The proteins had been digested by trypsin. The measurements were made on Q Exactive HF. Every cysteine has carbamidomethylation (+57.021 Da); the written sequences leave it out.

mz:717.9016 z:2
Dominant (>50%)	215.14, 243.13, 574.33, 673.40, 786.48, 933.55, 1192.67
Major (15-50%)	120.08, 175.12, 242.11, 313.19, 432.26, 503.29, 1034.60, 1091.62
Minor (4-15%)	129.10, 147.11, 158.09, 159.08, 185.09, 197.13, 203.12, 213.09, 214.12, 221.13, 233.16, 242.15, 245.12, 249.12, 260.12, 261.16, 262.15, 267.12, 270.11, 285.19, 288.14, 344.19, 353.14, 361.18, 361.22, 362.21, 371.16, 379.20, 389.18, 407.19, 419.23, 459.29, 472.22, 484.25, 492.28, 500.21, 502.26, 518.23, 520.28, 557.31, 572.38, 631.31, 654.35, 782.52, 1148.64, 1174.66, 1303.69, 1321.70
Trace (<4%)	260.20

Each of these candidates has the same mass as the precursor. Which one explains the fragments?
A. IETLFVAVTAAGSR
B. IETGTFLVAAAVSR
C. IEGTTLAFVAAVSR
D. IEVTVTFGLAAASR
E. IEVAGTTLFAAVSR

B. The number of matched b and y ions is 6 for A, 14 for B, 11 for C, 5 for D and 8 for E.

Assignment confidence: 0.99
Fragment ions:
Imm-F: 120.08
y1-NH3: 158.09
internal TG: 159.08
y1: 175.12
internal AAA: 214.12
a2: 215.14
internal TF-CO: 221.13
internal FL-CO: 233.16
internal TGT-H2O: 242.11
internal VAA: 242.15
b2: 243.13
y2-NH3: 245.12
internal TF: 249.12
internal TGT: 260.12
internal FL: 261.16
y2: 262.15
internal VAAA: 313.19
y3-NH3: 344.19
y3: 361.22
internal TFL: 362.21
internal TGTF: 407.19
internal GTFL: 419.23
y4: 432.26
y5: 503.29
y6-NH3: 557.31
y6: 574.33
b6-H2O: 631.31
y7: 673.40
y8: 786.48
y9: 933.55
y10: 1034.60
y11: 1091.62
y12-H2O: 1174.66
y12: 1192.67
y13: 1321.70